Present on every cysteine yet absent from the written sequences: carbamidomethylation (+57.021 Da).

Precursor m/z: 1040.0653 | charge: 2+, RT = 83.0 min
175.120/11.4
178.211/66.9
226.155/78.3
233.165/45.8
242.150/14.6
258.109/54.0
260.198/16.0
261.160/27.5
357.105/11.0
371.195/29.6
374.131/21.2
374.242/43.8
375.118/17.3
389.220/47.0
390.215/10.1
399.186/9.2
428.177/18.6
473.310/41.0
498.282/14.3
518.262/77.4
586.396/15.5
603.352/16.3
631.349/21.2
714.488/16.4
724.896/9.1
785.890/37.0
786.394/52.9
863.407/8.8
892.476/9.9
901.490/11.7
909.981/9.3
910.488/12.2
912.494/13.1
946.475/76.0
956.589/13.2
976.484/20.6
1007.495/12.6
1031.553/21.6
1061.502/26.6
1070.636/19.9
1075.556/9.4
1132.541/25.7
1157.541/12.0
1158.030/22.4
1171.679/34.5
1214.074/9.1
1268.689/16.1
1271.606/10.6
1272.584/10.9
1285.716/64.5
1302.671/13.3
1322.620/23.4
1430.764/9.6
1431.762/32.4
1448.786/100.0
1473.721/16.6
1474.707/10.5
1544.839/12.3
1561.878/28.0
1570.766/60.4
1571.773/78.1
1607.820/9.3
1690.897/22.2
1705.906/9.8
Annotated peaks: [(1448.79, "y12+"), (518.26, "b4+"), (1285.72, "y11+"), (258.11, "int QE"), (389.22, "b3+"), (233.17, "a2+"), (374.24, "y3+"), (473.31, "y4+"), (1171.68, "y10+"), (1431.76, "y12-NH3+"), (371.20, "int LQE"), (1561.88, "y13+"), (261.16, "b2+"), (1690.90, "y14+"), (1031.55, "prec-NH3++"), (631.35, "b5+"), (1070.64, "y9+"), (714.49, "y6+"), (603.35, "a5+"), (1268.69, "y11-NH3+"), (260.20, "y2+"), (586.40, "y5+"), (242.15, "int LQ"), (956.59, "y8+"), (1544.84, "y13-NH3+"), (910.49, "b15++"), (901.49, "y15-NH3++"), (1705.91, "b14+"), (1430.76, "y12-H2O+"), (909.98, "y15++"), (724.90, "y12++")]
Likeliest peptide: FLQEIYNTNNQKIVNLK
Posterior probability: 0.99
Mods: none
Formula: C94H151N25O28
Mass error: +0.0 ppm
Explained intensity: 52%
Backbone bonds with an ion: 13 of 16
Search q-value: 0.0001
Order not shown by the fragments: F1-L2, N10-Q11, L16-K17

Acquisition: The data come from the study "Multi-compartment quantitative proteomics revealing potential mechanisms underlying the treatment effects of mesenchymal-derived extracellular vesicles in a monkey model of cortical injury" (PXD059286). This one is from Macaca mulatta. Recorded for this sample: material: depleted plasma; health: cortical injury of primary motor cortex; time: 14 days after injury (before second infusion). Enzyme used for proteolysis: trypsin. The fragmentation method was HCD, and the measurements were made on Orbitrap Fusion Lumos.